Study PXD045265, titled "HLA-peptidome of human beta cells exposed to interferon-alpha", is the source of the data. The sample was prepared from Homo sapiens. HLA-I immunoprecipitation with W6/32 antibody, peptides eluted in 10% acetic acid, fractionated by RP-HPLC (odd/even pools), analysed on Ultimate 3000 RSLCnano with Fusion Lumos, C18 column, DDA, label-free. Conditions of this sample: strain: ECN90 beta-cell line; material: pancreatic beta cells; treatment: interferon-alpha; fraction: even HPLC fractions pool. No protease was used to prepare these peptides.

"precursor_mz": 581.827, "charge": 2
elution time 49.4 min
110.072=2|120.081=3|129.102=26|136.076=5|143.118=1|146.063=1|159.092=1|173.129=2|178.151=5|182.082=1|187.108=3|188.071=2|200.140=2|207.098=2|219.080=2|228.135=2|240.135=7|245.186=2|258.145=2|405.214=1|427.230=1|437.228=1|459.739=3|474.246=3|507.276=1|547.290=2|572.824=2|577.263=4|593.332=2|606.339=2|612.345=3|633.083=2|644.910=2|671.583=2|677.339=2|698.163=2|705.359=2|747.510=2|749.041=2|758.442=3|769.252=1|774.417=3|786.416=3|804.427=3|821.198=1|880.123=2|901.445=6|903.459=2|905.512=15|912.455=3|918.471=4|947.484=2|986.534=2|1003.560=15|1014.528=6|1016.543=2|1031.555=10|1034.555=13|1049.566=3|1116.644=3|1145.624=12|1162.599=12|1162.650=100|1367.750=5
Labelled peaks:
  245.186 y2 +LL
  758.442 y7
  905.512 y8 +F
  1034.555 y9 +E
  258.145 b2 +KE
  405.214 b3 +F
  577.263 b5 +GD
  705.359 b6 +K
  804.427 b7 +V
  918.471 b8 +N
  459.739 b8^2+
  1031.555 b9 +L
  1016.543 y9-H2O
  240.135 b2-H2O
  786.416 b7-H2O
  901.445 b8-NH3
  1014.528 b9-NH3
  507.276 b9-H2O^2+
  1003.560 a9
  572.824 p-H2O^2+
  1162.650 p
  120.081 imm(F)
Potential peptides:
#1 KEFGDKVNLL: confident
Mods: none
Theoretical neutral mass: 1161.6394 Da
From protein: Peroxiredoxin-like 2A (PRXL2A, Q9BRX8)
Neutral mass: 1161.639 Da